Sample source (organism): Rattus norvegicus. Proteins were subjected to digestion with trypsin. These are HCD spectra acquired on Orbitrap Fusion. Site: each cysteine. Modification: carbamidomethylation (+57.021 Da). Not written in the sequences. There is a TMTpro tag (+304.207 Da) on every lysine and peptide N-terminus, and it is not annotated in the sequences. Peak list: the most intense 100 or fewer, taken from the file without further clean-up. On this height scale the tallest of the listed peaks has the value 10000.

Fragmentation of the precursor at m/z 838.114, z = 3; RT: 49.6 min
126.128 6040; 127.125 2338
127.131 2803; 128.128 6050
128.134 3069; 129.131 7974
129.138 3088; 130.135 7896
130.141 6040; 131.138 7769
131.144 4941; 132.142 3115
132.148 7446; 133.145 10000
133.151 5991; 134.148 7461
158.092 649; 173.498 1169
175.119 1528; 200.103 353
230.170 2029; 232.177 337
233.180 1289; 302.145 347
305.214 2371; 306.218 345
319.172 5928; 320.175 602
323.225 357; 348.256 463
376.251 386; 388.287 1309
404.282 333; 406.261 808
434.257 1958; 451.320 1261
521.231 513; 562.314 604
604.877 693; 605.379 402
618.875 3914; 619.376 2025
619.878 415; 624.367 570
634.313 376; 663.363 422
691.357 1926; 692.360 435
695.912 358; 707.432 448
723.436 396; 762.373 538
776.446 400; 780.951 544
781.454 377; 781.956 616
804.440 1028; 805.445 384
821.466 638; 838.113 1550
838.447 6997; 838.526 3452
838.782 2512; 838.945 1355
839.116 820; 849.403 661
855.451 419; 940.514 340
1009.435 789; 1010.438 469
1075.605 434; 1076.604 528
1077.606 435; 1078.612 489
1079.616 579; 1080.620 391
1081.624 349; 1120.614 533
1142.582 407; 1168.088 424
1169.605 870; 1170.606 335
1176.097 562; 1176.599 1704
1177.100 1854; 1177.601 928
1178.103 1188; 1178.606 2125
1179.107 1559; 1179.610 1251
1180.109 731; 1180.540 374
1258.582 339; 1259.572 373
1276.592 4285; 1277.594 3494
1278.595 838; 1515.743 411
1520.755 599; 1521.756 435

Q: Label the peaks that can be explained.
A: tag reporter (126.128); tag reporter (127.125); tag reporter (127.131); tag reporter (128.128); tag reporter (128.134); tag reporter (129.131); tag reporter (129.138); tag reporter (130.135); tag reporter (130.141); tag reporter (131.138); tag reporter (131.144); tag reporter (132.142); tag reporter (132.148); tag reporter (133.145); tag reporter (133.151); tag reporter (134.148); y1-NH3 (158.092); y1 (175.119); y3-NH3 (302.145); whole tag (305.214); whole tag 13C (306.218); y3 (319.172); y3 13C (320.175); a1 (406.261); b1 (434.257); y5 (521.231); b2 (562.314); b5++ (618.875); b5++ 13C (619.376); b5++ 13C2 (619.878); y6 (634.313); a3 (663.363); b3 (691.357); b3 13C (692.360); b7++ (695.912); y8 (762.373); a4 (776.446); b4 (804.440); b4 13C (805.445); prec+++ (838.113); y9 (849.403); y10 (1009.435); y10 13C (1010.438); b17++ (1169.605); y13-H2O (1258.582); y13-NH3 (1259.572); y13 (1276.592); y13 13C (1277.594); y13 13C2 (1278.595)

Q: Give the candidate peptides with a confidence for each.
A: EQELKPGLCSGALSDSGR 0.99

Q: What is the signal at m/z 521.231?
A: The ion y5 accounts for m/z 521.231: the last 5 residues (SDSGR), charge 1+.

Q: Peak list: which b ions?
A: b1, b2, b3, b4, b5, b7 and b17.

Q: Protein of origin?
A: Leucine zipper putative tumor suppressor 1 (Lzts1, Q8CFC9), residues 159 to 176.